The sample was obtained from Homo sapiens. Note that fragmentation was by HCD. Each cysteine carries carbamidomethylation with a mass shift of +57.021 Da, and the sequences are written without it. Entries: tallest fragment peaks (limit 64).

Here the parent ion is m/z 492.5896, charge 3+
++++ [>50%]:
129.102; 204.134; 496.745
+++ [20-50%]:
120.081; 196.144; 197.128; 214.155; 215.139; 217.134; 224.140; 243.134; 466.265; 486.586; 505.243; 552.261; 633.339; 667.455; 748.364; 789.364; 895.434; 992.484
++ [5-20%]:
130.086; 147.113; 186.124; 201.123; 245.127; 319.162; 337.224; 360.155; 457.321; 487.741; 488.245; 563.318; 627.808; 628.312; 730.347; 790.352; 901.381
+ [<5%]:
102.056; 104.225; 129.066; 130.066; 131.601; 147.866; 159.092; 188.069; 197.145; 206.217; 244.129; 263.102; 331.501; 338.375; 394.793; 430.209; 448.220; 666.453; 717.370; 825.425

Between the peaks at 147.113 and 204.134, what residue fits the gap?
Gap 57.021: glycine (G), residue mass 57.021.

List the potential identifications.
QLLEPFDKWDGK (0.99)

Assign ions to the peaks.
102.056 E immonium; 120.081 F immonium; 129.102 y1-H2O; 130.086 y1-NH3; 147.113 y1; 159.092 W immonium; 186.124 y2-H2O; 204.134 y2; 214.155 a2; 215.139 int LE-CO; 217.134 int PF-CO; 224.140 b2-H2O; 243.134 int LE; 244.129 int DK; 245.127 int PF; 263.102 int FD; 319.162 y3; 337.224 b3-H2O; 360.155 int PFD; 430.209 int DKW; 448.220 y7(2+); 466.265 b4-H2O; 486.586 p-H2O(3+); 487.741 y8-H2O(2+); 496.745 y8(2+); 505.243 y4; 552.261 y9-H2O(2+); 563.318 b5-H2O; 627.808 b10-H2O(2+); 628.312 b10-NH3(2+); 633.339 y5; 730.347 y6-H2O; 748.364 y6; 789.364 int PFDKWD; 825.425 b7-H2O; 895.434 y7; 992.484 y8

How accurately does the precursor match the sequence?
The theoretical value, m/z 492.5892, yields a relative error of +0.9 ppm.

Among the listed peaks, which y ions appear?
y1, y2, y3, y4, y5, y6, y7 and y8.

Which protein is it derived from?
Aconitate hydratase, mitochondrial (ACO2, Q99798), residues 566 to 577.

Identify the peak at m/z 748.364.
Assignment for m/z 748.364: y6, i.e. the last 6 residues (DKWDGK), charge 1+.